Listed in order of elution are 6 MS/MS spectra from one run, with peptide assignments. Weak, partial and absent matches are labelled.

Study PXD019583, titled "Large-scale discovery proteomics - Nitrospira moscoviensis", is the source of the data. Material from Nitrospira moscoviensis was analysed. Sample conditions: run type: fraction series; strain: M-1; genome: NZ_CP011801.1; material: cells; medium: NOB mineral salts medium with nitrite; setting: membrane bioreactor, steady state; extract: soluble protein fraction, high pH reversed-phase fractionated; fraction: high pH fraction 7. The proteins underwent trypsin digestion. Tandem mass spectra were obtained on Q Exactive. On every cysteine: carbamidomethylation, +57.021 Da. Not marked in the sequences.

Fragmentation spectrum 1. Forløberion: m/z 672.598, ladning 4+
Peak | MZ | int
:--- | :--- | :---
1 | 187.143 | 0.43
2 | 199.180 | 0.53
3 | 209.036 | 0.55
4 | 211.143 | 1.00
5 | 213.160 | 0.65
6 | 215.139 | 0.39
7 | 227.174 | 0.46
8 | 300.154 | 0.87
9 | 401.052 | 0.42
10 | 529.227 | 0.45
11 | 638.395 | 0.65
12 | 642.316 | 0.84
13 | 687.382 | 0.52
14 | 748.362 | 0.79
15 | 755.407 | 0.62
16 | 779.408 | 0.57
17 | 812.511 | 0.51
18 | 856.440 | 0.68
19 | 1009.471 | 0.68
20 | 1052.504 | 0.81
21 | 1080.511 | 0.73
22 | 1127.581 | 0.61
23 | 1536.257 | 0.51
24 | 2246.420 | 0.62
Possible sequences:
  RIDYAEFGGAPLLGVN(deam)GVTIICHGR picked at isotope +1 | highly likely
Mods: deamidation on N16 | Calculated monoisotopic mass: 2685.3697 Da | Bonds covered: 8 of 24 | Neutral mass: 2686.363 Da (M+1 peak)
Marked peaks: y4 at 529.227, y5 at 642.316, b6 at 748.362, y6 at 755.407, y7 at 856.440, b9 at 1009.471, b10 at 1080.511, y10 at 1127.581

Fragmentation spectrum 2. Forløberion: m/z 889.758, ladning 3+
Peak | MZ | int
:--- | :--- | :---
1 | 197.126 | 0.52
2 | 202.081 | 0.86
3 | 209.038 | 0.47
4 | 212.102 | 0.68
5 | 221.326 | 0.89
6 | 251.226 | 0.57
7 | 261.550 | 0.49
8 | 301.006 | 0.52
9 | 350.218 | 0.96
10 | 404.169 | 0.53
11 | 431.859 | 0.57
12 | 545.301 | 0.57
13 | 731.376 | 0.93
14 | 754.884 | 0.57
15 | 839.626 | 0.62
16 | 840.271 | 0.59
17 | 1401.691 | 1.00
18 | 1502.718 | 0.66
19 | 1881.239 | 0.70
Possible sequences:
  SNFM(ox)AYNIHAVWQQEVWAAVER picked at isotope +2 | about even
Neutral mass: 2666.252 Da (M+2 peak)
Marked peaks: b2 at 202.081, y5 at 545.301, y6 at 731.376, y11 at 1401.691

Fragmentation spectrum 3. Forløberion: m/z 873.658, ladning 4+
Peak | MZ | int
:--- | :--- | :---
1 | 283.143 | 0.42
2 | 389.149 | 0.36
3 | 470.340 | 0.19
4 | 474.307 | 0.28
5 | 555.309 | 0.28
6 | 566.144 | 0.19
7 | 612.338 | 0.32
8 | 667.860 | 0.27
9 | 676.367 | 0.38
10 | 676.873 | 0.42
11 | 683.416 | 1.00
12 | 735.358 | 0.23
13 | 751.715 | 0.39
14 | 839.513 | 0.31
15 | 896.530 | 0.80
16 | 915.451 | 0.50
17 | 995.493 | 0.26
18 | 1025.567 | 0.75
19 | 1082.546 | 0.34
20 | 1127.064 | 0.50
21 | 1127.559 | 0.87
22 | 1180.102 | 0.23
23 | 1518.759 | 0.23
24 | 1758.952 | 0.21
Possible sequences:
  FYCLDMFPYPSGSGLHVGHLEGYTATDIVSR picked at isotope +2 | about even
Neutral mass: 3490.603 Da (M+2 peak)
Marked peaks: a2 at 283.143, CLD internal at 389.149, y4 at 474.307, y22^3 at 751.715, y10 at 1082.546, y22^2 at 1127.064, y22^2 isotope at 1127.559, y14 at 1518.759

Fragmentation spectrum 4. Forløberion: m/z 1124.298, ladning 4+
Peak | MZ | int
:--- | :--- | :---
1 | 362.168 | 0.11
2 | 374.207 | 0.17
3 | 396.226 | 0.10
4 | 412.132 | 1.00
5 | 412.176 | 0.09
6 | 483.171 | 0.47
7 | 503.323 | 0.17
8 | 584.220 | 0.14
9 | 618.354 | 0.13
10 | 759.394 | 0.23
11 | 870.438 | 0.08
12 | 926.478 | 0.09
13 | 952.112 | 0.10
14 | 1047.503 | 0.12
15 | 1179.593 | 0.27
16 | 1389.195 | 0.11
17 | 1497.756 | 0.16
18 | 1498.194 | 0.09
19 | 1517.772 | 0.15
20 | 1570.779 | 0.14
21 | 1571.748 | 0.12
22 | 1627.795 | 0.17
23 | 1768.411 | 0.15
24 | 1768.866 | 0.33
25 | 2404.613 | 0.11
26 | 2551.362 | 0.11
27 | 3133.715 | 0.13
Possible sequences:
  EGPEATPYLPN(deam)AIFTTNPFVRPDDYGIPITAQHHDDKTVR | less likely
  EGPEATPYLPNAIFTTN(deam)PFVRPDDYGIPITAQHHDDKTVR | less likely
The site of the modification is ambiguous.
Neutral mass: 4493.163 Da
Marked peaks, taking the likeliest candidate: TPY internal at 362.168, PYL internal at 374.207, y4 at 503.323, y5 at 618.354, y13^2 at 759.394, y7 at 870.438, y27^3 at 1047.503, y31^3 at 1179.593, y13 at 1517.772, y27^2 at 1570.779, y31^2 at 1768.866

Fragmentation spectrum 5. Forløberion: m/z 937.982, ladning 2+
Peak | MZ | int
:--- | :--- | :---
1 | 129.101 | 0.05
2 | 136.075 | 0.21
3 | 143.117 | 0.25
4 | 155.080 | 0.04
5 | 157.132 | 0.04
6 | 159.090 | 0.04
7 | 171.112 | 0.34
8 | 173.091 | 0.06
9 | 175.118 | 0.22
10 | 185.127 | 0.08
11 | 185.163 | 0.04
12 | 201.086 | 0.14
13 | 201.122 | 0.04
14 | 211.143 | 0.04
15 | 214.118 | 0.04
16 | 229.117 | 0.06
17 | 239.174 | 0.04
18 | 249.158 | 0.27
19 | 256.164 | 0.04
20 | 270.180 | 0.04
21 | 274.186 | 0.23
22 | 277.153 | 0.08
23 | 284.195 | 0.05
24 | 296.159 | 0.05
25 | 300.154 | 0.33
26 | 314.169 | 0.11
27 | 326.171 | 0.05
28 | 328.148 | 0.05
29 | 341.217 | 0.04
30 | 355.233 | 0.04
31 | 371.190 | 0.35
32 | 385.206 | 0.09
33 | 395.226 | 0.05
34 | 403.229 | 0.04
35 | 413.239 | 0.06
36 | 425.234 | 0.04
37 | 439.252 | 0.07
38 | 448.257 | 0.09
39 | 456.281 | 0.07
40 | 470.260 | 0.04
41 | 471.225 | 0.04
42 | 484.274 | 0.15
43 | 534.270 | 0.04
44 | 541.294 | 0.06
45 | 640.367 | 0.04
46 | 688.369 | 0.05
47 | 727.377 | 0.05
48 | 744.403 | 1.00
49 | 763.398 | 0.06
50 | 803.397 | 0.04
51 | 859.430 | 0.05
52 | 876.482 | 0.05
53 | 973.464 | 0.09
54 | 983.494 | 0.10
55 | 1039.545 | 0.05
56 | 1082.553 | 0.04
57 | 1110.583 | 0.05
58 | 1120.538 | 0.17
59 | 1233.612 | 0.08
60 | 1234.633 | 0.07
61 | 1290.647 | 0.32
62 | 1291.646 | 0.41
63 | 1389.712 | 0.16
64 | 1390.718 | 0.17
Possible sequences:
  YITADSLAYLSLDGMLK picked at isotope +1 | highly likely
Mods: none | Calculated monoisotopic mass: 1872.9543 Da | Bonds covered: 6 of 16 | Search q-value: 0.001 | Neutral mass: 1873.949 Da (M+1 peak)
Marked peaks: y1-18 at 129.101, immonium Y at 136.075, a2 at 249.158, b2 at 277.153, y4 at 448.257, y7 at 763.398, y8 at 876.482, y9 at 1039.545, y10 at 1110.583

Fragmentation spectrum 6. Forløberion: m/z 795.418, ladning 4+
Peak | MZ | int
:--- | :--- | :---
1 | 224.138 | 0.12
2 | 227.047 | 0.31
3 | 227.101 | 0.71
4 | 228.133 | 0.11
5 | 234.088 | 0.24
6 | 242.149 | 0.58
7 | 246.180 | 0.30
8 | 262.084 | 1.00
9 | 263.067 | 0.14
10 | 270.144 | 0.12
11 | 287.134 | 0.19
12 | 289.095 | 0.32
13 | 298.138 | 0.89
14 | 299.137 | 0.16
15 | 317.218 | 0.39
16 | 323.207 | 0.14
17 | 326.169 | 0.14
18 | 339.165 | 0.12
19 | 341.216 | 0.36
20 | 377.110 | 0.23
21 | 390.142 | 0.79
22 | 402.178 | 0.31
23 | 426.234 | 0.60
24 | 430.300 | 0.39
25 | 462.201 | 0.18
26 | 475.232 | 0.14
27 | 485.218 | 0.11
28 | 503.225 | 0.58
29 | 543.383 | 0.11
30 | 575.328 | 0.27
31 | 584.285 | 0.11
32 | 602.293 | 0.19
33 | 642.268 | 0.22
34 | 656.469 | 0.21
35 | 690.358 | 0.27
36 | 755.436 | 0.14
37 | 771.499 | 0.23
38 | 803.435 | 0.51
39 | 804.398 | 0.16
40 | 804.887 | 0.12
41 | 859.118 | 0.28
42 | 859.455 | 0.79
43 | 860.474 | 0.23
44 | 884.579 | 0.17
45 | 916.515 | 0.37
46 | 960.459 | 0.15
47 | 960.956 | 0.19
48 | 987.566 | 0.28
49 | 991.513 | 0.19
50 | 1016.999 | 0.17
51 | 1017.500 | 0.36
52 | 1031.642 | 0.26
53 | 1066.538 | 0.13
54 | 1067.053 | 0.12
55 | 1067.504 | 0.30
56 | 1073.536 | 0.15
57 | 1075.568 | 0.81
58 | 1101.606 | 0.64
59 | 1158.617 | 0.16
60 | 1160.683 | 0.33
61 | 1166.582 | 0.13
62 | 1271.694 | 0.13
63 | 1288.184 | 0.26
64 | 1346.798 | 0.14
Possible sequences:
  TCQLVPEAKPATEQDYGKEFLDLILAVK picked at isotope +2 | almost certain
Mods: only the fixed ones | Calculated monoisotopic mass: 3175.6475 Da | Bonds covered: 15 of 27 | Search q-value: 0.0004 | Neutral mass: 3177.643 Da (M+2 peak)
Marked peaks: PE internal at 227.101, a2 at 234.088, QL internal at 242.149, y2 at 246.180, b2 at 262.084, PAT internal at 270.144, CQ internal at 289.095, PEA internal at 298.138, y3 at 317.218, VPE internal at 326.169, QLV internal at 341.216, b3 at 390.142, CQL internal at 402.178, PEAK internal at 426.234, y4 at 430.300, a4 at 475.232, b4-18 at 485.218, b4 at 503.225, y5 at 543.383, b5-18 at 584.285, b5 at 602.293, PATEQD internal at 642.268, y6 at 656.469, y7 at 771.499, y14-18^2 at 803.435, y23^3 at 859.118, y23^3 isotope at 859.455, y8 at 884.579, y17^2 at 991.513, y9 at 1031.642, y19-17^2 at 1067.053, y19^2 at 1075.568, y10 at 1160.683, y23^2 at 1288.184